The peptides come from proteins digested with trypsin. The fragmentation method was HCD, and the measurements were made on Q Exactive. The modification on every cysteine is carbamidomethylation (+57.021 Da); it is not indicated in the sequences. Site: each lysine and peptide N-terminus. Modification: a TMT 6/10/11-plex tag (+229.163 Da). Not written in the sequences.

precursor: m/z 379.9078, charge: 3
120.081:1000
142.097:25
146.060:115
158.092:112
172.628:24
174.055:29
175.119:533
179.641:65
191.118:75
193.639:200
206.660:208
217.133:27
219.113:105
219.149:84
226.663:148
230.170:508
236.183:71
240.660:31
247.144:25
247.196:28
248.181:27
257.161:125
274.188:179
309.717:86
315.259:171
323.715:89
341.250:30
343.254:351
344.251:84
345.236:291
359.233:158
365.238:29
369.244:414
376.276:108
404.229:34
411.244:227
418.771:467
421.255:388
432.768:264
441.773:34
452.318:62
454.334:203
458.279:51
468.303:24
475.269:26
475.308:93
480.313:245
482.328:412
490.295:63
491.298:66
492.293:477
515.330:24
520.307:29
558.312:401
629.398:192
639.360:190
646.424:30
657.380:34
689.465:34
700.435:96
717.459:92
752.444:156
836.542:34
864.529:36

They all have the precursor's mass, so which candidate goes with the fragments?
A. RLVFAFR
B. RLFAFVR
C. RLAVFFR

It is B, RLFAFVR. b and y ion matches: 4 for A, 13 for B and 4 for C.

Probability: 0.99
Fragment ions:
- 120.081: imm. F
- 175.119: y1
- 230.170: cleaved tag
- 492.293: y4
- 482.328: b2-17
- 421.255: y3
- 432.768: b5(2+)
- 193.639: b1(2+)
- 629.398: b3-17
- 639.360: y5
- 274.188: y2
- 359.233: b4(2+)
- 752.444: y6
- 257.161: y2-17
- 158.092: y1-17
- 219.113: internal FA
- 700.435: b4-17
- 717.459: b4
- 323.715: b3(2+)
- 219.149: internal FV-28
- 191.118: internal FA-28
- 864.529: b5
- 404.229: y3-17
- 689.465: a4
- 646.424: b3
- 475.269: y4-17
- 247.144: internal FV